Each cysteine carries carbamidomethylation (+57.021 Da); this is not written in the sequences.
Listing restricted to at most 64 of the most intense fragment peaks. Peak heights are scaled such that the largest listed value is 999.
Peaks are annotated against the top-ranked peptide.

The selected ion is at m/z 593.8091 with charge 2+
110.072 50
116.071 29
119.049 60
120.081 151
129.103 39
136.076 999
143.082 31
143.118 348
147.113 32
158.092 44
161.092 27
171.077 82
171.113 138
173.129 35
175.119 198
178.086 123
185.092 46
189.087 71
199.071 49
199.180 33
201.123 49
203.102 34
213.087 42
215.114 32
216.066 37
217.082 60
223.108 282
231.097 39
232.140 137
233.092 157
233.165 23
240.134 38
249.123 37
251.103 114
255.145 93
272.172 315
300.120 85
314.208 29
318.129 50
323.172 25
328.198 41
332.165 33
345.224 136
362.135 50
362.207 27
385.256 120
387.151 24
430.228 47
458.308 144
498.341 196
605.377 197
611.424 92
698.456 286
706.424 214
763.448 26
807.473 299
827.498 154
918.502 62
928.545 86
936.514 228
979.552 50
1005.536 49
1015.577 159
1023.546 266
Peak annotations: {"y1": 175.119, "y2": 232.140, "y3": 345.224, "y4": 458.308, "y5": 605.377, "y6": 706.424, "y7": 807.473, "y8": 936.514, "y9": 1023.546, "b2": 251.103, "y1-NH3": 158.092, "y2-NH3": 215.114, "y3-NH3": 328.198, "y8-H2O": 918.502, "y9-H2O": 1005.536, "b2-H2O": 233.092, "b3-H2O": 362.135, "a2": 223.108, "int. LG-CO": 143.118, "int. LG": 171.113, "int. TT-H2O": 185.092, "int. SE-CO": 189.087, "int. SE-H2O": 199.071, "int. TT": 203.102, "int. ET-H2O": 213.087, "int. SE": 217.082, "int. ET": 231.097, "int. TF": 249.123, "int. SET-H2O": 300.120, "int. SET": 318.129, "int. TFL": 362.207, "imm F": 120.081, "imm Y": 136.076}
Top hit: YSETTFLLGR
ID confidence: very strong
Modified residues: none; Molecular formula: C54H83N13O17; Theoretical neutral mass: 1185.6030 Da; Precursor mass error: +0.6 ppm; Protein: SFRICE_000195 (LOC118281907, A0A2H1VZG8); Protein positions: 209-218; Taxon: Spodoptera frugiperda; Measured neutral mass: 1185.604 Da; Order not shown by the fragments: none

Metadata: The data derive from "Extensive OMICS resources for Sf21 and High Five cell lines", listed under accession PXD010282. The study's record names Spodoptera frugiperda and Trichoplusia ni. Recorded for this sample: strain: Sf21; material: cells; extract: tryptic peptides, high pH reversed-phase prefractionated; method: MaxQuant Andromeda peak list, HCD FTMS. The proteins were cleaved with trypsin. Multiply charged fragments may be listed at their singly charged m/z, since the data were charge-deconvoluted.